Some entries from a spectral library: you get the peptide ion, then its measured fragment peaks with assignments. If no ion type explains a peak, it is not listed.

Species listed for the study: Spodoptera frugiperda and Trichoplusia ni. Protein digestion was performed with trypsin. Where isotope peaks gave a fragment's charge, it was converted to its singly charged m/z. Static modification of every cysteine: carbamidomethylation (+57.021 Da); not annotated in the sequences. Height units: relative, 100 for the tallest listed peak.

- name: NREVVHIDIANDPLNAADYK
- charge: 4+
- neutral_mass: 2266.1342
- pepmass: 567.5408
# m/z|Abund [%]|assignment
129.1020|1.8|y1-H2O+
136.0755|2.8|imm. Y
147.1123|3.5|y1+
186.0874|1.5|int. AN
228.1333|3.5|int. LN
300.1534|2.0|int. DIA
310.1766|15.0|y2+
372.1524|5.8|int. NAAD
491.9195|7.0|b13+++
538.7959|17.7|b9++
598.3239|3.9|b5+
631.3409|13.0|b11++
680.3327|8.7|b12-NH3++
681.3199|38.8|y6+
735.3865|14.2|b6+
794.4084|3.3|y7+
891.4481|3.0|y8+
963.4991|42.7|b8+
1147.6152|17.0|b10+
1376.6918|100.0|b12+
1473.7346|9.9|b13+
$$$$
Assignment confidence: secure

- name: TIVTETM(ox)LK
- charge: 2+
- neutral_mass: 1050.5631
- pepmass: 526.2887
# m/z|Abund [%]|assignment
173.1275|1.3|int. VT-CO
187.1443|100.0|a2+
201.1237|3.6|int. VT
215.1392|34.0|b2+
260.1972|1.2|y2+
314.2086|2.6|b3+
407.2310|1.2|y3+
444.2834|2.9|y4-CH4SO+
508.2810|7.3|y4+
573.3246|3.3|y5-CH4SO+
637.3223|10.3|y5+
674.3728|14.1|y6-CH4SO+
720.3594|2.7|y6-H2O+
738.3700|35.5|y6+
773.4418|42.7|y7-CH4SO+
819.4319|2.3|y7-H2O+
837.4398|70.0|y7+
$$$$
Assignment confidence: secure

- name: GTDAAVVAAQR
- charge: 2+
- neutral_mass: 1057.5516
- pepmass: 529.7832
# m/z|Abund [%]|assignment
131.0817|5.9|a2+
141.0661|9.4|b2-H2O+
159.0766|10.2|b2+
171.1129|1.5|int. AV
175.1192|8.0|y1+
187.0716|5.1|int. DA
199.0715|1.3|int. TD-H2O
200.1033|1.9|int. AQ
217.0821|1.6|int. TD
242.1493|2.3|int. AAV
256.0931|23.3|b3-H2O+
258.1088|10.0|int. DAA
274.1035|21.8|b3+
286.1502|2.9|y2-NH3+
288.1190|3.1|int. TDA
303.1779|4.4|y2+
317.1458|6.8|a4+
327.1295|7.2|b4-H2O+
345.1408|13.2|b4+
374.2151|14.3|y3+
388.1838|5.1|a5+
398.1650|11.1|b5-H2O+
416.1777|16.2|b5+
428.2251|2.4|y4-NH3+
445.2522|44.5|y4+
497.2365|9.0|b6-H2O+
515.2471|7.7|b6+
527.2942|2.2|y5-NH3+
544.3209|100.0|y5+
596.3041|1.4|b7-H2O+
626.3653|1.7|y6-NH3+
643.3893|96.0|y6+
714.4263|73.8|y7+
785.4641|25.3|y8+
900.4897|30.0|y9+
$$$$
Assignment confidence: secure

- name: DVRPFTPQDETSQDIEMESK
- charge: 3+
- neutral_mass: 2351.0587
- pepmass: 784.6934
# m/z|Abund [%]|assignment
129.1024|3.4|y1-H2O+
147.1135|4.2|y1+
187.1074|4.9|a2+
216.0985|3.5|int. SQ
226.1188|14.9|b4-NH3++
234.1448|22.0|y2+
331.1253|4.1|int. SQD
341.1453|20.4|int. PQD
345.1775|5.6|y3-H2O+
358.1619|5.0|int. DIE
363.1861|13.0|y3+
371.2057|21.3|b3+
494.2295|16.1|y4+
605.2615|3.6|y5-H2O+
615.3254|10.9|b5+
623.2739|17.8|y5+
688.3823|10.5|a6+
698.3615|27.5|b6-H2O+
716.3744|100.0|b6+
736.3558|13.0|y6+
851.3847|38.9|y7+
941.4850|15.0|b8+
962.4170|11.1|y8-NH3+
979.4452|4.3|y8+
1056.5071|39.0|b9+
1066.4706|26.4|y9+
1167.5200|21.3|y10+
1185.5544|21.6|b10+
1411.6034|11.9|y12+
$$$$
Assignment confidence: secure

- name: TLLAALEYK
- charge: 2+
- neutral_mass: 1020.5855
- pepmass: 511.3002
# m/z|Abund [%]|assignment
129.1025|2.6|y1-H2O+
147.1131|3.2|y1+
157.1336|3.2|int. LA-CO
185.1287|6.6|int. LA
187.1444|100.0|a2+
199.1808|2.1|int. LL-CO
215.1393|36.9|b2+
227.1752|1.3|int. LL
243.1338|2.5|int. LE
256.1653|8.9|int. LAA
292.1664|1.8|y2-H2O+
310.1765|19.9|y2+
314.1714|4.7|int. ALE
328.2249|4.8|b3+
369.2510|2.6|int. LLAA
385.2092|7.4|int. AALE
421.2074|6.0|y3-H2O+
439.2190|7.6|y3+
470.3000|2.1|b5+
477.2343|1.5|int. ALEY
552.3031|8.7|y4+
623.3408|21.4|y5+
694.3777|49.5|y6+
807.4620|86.5|y7+
920.5475|2.4|y8+
$$$$
Assignment confidence: secure